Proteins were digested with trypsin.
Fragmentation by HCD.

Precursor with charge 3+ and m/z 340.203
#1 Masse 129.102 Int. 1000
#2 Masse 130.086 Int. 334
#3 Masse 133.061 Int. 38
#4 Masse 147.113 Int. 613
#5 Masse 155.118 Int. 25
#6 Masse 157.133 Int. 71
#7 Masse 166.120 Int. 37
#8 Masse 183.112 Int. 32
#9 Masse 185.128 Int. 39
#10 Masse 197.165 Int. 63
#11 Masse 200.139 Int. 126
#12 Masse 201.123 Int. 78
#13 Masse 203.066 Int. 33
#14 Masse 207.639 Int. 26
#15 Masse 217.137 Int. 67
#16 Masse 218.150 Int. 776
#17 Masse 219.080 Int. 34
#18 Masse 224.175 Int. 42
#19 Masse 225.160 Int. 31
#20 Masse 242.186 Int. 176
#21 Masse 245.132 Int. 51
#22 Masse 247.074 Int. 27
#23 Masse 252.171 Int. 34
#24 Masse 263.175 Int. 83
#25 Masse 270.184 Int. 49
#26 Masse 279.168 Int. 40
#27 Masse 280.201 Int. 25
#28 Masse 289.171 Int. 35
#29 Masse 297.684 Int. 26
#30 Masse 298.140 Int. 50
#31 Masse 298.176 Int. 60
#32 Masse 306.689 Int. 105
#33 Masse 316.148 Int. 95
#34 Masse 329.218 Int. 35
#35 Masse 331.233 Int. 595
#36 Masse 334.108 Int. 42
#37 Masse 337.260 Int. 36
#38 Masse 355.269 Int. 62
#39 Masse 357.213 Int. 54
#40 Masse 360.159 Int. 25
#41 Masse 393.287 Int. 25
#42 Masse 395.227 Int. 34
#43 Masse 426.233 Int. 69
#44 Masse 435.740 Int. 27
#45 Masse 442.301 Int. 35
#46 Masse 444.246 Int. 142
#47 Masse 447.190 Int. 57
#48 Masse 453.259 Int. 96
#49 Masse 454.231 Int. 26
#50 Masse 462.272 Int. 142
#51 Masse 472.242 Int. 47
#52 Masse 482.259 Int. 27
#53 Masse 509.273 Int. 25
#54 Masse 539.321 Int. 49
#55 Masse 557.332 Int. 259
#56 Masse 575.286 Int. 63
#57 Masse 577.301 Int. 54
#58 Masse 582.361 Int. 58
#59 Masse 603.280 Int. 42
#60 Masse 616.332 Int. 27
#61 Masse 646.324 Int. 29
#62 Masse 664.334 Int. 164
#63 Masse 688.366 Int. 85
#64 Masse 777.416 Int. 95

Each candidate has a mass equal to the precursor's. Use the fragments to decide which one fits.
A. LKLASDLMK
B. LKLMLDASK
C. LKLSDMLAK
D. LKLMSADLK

It's C: LKLSDMLAK.

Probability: 99%
Peak labels:
m/z 129.10: y1-H2O
m/z 130.09: y1-NH3
m/z 147.11: y1
m/z 157.13: internal LA-CO
m/z 166.12: y3++
m/z 185.13: internal LA
m/z 200.14: y2-H2O
m/z 201.12: y2-NH3
m/z 203.07: internal SD
m/z 217.14: internal ML-CO
m/z 218.15: y2
m/z 219.08: internal DM-CO
m/z 224.18: b2-H2O
m/z 225.16: b2-NH3
m/z 242.19: b2
m/z 245.13: internal ML
m/z 247.07: internal DM
m/z 279.17: b5++
m/z 298.14: internal LSD-H2O
m/z 316.15: internal LSD
m/z 329.22: internal KLS
m/z 331.23: y3
m/z 334.11: internal SDM
m/z 337.26: b3-H2O
m/z 355.27: b3
m/z 360.16: internal DML
m/z 442.30: b4
m/z 444.25: internal KLSD
m/z 447.19: internal LSDM
m/z 453.26: y8++
m/z 462.27: y4
m/z 539.32: b5-H2O
m/z 557.33: b5
m/z 577.30: y5
m/z 646.32: y6-H2O
m/z 664.33: y6
m/z 688.37: b6
m/z 777.42: y7